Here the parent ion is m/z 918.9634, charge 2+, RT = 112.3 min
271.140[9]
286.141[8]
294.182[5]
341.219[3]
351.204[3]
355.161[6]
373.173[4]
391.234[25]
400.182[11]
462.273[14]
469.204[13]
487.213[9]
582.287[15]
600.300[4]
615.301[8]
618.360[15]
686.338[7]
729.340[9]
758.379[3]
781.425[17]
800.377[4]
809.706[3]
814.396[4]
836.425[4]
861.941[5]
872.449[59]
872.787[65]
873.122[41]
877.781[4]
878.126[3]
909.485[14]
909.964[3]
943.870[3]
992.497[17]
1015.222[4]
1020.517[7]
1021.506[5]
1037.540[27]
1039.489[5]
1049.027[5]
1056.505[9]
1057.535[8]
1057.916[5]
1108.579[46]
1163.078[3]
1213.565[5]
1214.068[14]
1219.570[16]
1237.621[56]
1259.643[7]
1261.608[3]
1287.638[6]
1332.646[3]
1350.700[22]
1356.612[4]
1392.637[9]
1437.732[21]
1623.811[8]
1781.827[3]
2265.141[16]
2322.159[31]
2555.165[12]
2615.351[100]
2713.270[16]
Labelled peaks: 391.23 = y3, 462.27 = y4, 618.36 = y6, 781.43 = y7, 909.49 = y8, 1037.54 = y9, 1108.58 = y10, 1237.62 = y11, 1350.70 = y12, 1437.73 = y13, 1623.81 = y15, 861.94 = y16^2, 271.14 = b3, 400.18 = b4, 487.21 = b5, 600.30 = b6, 729.34 = b7, 800.38 = b8, 1056.51 = b10, 1219.57 = b11, 1020.52 = y9-NH3, 469.20 = b5-H2O, 582.29 = b6-H2O, 909.96 = prec-H2O^2, 286.14 = int. VGE, 373.17 = int. VGES
Top candidate: (+43.01)-AVGESLEAQQYGVAFPK, 85%
Molecular formula: C82H125N21O27 | Monoisotopic mass: 1835.9054 Da | Error: +3.7 ppm | Backbone bonds with an ion: 13 of 16 | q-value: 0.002 | Neutral mass: 1835.912 Da

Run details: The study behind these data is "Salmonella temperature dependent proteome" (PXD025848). Species of origin: Salmonella enterica subsp. enterica serovar Typhimurium str. 14028S. Sample details: strain: 14028s (NCTC 12023); genotype: wild type; material: whole cell lysate; treatment: growth temperature 20 °C; medium: LB medium. The protein sample was treated with trypsin for digestion. Acquired on Q Exactive.